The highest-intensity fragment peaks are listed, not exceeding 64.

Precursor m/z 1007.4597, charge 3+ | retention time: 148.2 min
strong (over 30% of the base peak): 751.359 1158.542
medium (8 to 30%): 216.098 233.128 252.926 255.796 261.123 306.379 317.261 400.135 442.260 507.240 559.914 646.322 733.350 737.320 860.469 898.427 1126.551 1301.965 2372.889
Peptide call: YC[+57.0215]TALQYIDAFSQETAPYFPFTGDSK - 60%; or something unlisted - 40%
Observed mass: 3019.357 Da
Annotation: 216.098 = int. SQ, 233.128 = int. PY-CO, 261.123 = int. PY, 507.240 = y5, 733.350 = y7-H2O, 737.320 = b6, 751.359 = y7, 898.427 = y8, 1158.542 = y10

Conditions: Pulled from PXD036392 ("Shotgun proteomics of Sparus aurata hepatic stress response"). This sample is of Sparus aurata origin. Experimental condition: material: liver; trial: net handling; time: 45 days. The protein sample was treated with trypsin for digestion. Spectra from Q Exactive.